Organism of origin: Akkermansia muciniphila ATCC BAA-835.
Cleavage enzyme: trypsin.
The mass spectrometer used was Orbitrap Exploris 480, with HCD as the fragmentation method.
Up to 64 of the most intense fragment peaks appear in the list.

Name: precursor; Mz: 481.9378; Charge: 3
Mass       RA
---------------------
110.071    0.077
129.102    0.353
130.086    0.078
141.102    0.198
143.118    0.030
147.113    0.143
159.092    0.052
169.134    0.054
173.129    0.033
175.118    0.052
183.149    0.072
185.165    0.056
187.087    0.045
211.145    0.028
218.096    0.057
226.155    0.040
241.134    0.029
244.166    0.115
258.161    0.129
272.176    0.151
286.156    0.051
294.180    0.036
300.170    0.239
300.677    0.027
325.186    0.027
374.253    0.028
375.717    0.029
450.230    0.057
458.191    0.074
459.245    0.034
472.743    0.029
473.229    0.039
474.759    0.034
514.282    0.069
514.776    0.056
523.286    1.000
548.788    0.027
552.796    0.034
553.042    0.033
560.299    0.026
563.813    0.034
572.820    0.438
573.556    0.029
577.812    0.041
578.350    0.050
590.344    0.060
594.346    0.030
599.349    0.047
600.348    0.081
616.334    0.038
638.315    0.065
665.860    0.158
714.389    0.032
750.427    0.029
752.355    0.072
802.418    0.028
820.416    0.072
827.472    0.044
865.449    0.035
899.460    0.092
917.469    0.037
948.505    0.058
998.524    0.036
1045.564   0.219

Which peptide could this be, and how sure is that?
IWVPKSRETAEK (confidence 99%)

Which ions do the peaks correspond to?
147.113 y1 | 820.416 y7 | 948.505 y8 | 474.759 y8²⁺ | 1045.564 y9 | 523.286 y9²⁺ | 572.820 y10²⁺ | 665.860 y11²⁺ | 300.170 b2 | 129.102 y1-H2O | 130.086 y1-NH3 | 514.282 y9-H2O²⁺ | 514.776 y9-NH3²⁺ | 563.813 y10-H2O²⁺ | 272.176 a2 | 226.155 internal-PK | 258.161 internal-WV-CO | 286.156 internal-WV | 159.092 imm W

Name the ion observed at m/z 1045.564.
What appears at m/z 1045.564 is y9, namely the last 9 residues (PKSRETAEK), charge 1+.

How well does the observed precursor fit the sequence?
That is an error of +2.4 ppm, since the calculated m/z is 481.9367.

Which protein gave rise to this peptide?
succinate dehydrogenase (Amuc_0985, B2UQS9), residues 301 to 312.